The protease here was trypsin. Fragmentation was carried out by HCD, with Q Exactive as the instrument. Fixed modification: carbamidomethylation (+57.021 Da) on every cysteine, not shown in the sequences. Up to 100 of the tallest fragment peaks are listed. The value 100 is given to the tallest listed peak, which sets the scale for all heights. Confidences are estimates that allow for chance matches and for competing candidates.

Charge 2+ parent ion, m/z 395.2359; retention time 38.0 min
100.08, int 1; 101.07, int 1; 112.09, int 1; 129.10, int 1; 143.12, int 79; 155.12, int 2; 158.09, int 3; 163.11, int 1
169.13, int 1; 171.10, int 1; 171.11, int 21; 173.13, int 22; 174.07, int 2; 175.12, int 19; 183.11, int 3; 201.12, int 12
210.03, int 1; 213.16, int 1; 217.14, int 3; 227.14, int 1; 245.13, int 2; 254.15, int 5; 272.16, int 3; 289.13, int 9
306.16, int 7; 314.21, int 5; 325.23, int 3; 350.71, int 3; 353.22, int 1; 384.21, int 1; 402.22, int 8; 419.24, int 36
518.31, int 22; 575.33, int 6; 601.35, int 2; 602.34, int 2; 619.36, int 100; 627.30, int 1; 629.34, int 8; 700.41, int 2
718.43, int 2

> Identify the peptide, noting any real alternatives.
AVTVLMR
Probability: 0.99
Next best: none close

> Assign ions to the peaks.
immonium R-NH3 = 112.09; a2 = 143.12; y1-NH3 = 158.09; b2 = 171.11; int. VT-CO = 173.13; y1 = 175.12; int. VT-H2O = 183.11; int. VT = 201.12; int. VL = 213.16; int. LM-CO = 217.14; int. LM = 245.13; b3-H2O = 254.15; b3 = 272.16; y2-NH3 = 289.13; y2 = 306.16; int. TVL = 314.21; y6-H2O(2+) = 350.71; b4-H2O = 353.22; y3-NH3 = 402.22; y3 = 419.24; y4 = 518.31; y5-H2O = 601.35; y5-NH3 = 602.34; y5 = 619.36; y6 = 718.43

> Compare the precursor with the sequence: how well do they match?
The calculated m/z is 395.2362, so the error is -0.8 ppm.

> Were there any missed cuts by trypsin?
It has none.

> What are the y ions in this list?
y1, y2, y3, y4, y5 and y6.